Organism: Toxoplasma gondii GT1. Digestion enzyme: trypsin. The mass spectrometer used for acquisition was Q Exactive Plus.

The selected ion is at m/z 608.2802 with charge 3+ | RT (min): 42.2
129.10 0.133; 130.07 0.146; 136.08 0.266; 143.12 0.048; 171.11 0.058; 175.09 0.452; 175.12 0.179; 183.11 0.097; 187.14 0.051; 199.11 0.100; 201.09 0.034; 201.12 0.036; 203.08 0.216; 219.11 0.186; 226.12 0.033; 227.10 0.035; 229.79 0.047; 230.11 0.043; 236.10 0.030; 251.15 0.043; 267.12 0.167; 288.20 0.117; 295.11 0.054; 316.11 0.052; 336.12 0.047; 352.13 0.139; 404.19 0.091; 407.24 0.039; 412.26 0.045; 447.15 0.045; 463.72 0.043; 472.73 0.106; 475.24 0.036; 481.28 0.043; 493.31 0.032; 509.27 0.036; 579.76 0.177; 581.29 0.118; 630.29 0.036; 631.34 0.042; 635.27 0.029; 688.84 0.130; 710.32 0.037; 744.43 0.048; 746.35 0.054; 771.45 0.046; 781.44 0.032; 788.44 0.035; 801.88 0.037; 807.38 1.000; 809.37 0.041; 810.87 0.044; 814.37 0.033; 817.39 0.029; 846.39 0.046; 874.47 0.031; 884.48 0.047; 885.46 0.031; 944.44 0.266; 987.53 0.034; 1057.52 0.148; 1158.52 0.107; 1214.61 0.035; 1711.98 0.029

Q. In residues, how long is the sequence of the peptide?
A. Peptide length = 16 residues.

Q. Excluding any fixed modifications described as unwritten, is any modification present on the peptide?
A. The answer is no.

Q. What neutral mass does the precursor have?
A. 1821.819 Da, calculated as (m/z − 1.00728) × 3.

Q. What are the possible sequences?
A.
#1 MAEDYGVLHPEGMAFR (0.99)

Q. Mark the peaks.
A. y1 at 175.12; y5 at 581.29; y6 at 710.32; y7 at 807.38; y7(2+) at 404.19; y8 at 944.44; y8(2+) at 472.73; y9 at 1057.52; y12(2+) at 688.84; y13(2+) at 746.35; y14(2+) at 810.87; y15(2+) at 846.39; b2 at 203.08; b4 at 447.15; y8-H2O(2+) at 463.72; y14-H2O(2+) at 801.88; a2 at 175.09; internal PE-CO at 199.11; internal AE at 201.09; internal AF at 219.11; internal PE at 227.10; internal LH at 251.15; internal AED at 316.11; internal DYG at 336.12; internal GVLH at 407.24; imm. Y at 136.08